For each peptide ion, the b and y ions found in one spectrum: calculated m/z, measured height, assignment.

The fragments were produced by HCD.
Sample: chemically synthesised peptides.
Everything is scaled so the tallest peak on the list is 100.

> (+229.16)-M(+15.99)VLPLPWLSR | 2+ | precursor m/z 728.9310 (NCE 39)
175.119 51 y1
262.151 13 y2
375.235 12 y3
377.206 23 b1
476.274 17 b2
561.314 2 y4
589.358 23 b3
658.367 25 y5
686.411 3 b4
799.495 29 b5
868.504 100 y7
981.588 45 y8
1080.656 37 y9
1082.627 4 b7
1195.711 2 b8

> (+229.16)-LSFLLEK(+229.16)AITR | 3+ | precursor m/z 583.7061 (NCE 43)
175.119 100 y1
276.167 20 y2
343.254 48 b1
389.251 11 y3
409.276 36 y5^2
430.286 47 b2
460.288 18 y4
473.798 9 y6^2
530.340 15 y7^2
577.355 74 b3
586.882 12 y8^2
645.415 55 b7^2
660.416 23 y9^2
680.934 60 b8^2
690.439 57 b4
703.932 56 y10^2
737.476 14 b9^2
788.000 23 b10^2
803.523 21 b5
817.546 9 y5
932.565 13 b6
946.588 11 y6
1059.672 12 y7
1172.756 7 y8
1319.825 3 y9
1406.857 4 y10

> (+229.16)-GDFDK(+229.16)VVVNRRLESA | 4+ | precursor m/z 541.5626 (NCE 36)
402.219 33 b2
500.646 67 y11^3
511.290 100 b5^2
560.824 67 b6^2
588.011 33 y13^3
610.358 17 b7^2
664.314 33 b4

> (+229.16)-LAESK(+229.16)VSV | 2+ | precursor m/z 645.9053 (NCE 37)
205.118 4 y2
343.254 100 b1
414.291 49 b2
494.316 98 b5^2
543.334 68 b3
543.850 97 b6^2
587.366 70 b7^2
630.366 20 b4
661.445 16 y4
748.477 54 y5
877.519 33 y6
948.556 88 y7